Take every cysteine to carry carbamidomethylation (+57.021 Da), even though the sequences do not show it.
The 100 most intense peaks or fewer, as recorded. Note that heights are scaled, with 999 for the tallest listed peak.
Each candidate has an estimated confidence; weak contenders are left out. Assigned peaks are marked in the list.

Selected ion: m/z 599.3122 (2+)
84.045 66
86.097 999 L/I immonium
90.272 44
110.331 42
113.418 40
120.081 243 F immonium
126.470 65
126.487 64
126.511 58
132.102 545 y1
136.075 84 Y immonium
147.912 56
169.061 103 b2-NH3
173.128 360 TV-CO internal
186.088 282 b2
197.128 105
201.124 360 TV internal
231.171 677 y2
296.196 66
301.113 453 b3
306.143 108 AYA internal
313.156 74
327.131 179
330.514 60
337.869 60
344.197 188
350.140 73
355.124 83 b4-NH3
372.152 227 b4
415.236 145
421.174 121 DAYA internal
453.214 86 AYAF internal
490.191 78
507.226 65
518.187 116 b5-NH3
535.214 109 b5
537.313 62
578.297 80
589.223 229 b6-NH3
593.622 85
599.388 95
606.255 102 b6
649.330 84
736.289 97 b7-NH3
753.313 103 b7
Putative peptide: ANDAYAFLTVL [confident]
Calculated monoisotopic mass: 1196.6077 Da | Cleavages seen: 8 of 10 | Specificity: one end was not made by the enzyme | Order not shown by the fragments: A1-N2, L8-T9

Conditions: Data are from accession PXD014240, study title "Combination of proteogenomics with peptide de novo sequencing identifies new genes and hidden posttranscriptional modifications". The specimen is from Sordaria macrospora. Recorded for this sample: strain: R19027 (wild type); genotype: wild type; genome: PRJNA391581; material: mycelium; time: 7 days; medium: BMM liquid medium; method: trypsin digestion, pH 8. For digestion, trypsin was used.